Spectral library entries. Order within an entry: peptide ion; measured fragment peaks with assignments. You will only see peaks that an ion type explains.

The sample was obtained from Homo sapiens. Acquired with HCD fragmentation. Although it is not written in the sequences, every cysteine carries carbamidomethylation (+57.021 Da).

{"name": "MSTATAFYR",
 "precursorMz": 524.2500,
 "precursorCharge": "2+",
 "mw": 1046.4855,
 "mz": [104.054,112.088,120.082,136.076,145.098,155.082,158.093,161.093,171.077,173.093,175.120,189.088,191.086,201.070,219.081,302.118,320.129,321.157,338.184,355.686,406.210,468.227,485.253,556.290,657.338,710.363,728.376,811.413,829.424,898.443,916.456],
 "intensity": [74.6,10.7,37.4,25.5,15.6,25.4,4.2,5.4,9.2,15.8,45.6,4.2,44.0,12.3,21.1,24.0,3.6,12.5,16.1,5.2,29.0,3.7,37.8,44.3,100.0,9.1,63.5,8.8,93.1,9.3,83.2],
 "assignment": ["Imm-M","Imm-R-NH3","Imm-F","Imm-Y","int(TA-CO)","int(TA-H2O)","y1-NH3","int(ST-CO)","int(ST-H2O)","int(TA)","y1","int(ST)","a2","b2-H2O","b2","b3-H2O","b3","y2-NH3","y2","y6-H2O++","y7-H2O++","y3-NH3","y3","y4","y5","y6-H2O","y6","y7-H2O","y7","y8-H2O","y8"]}
How sure: 0.90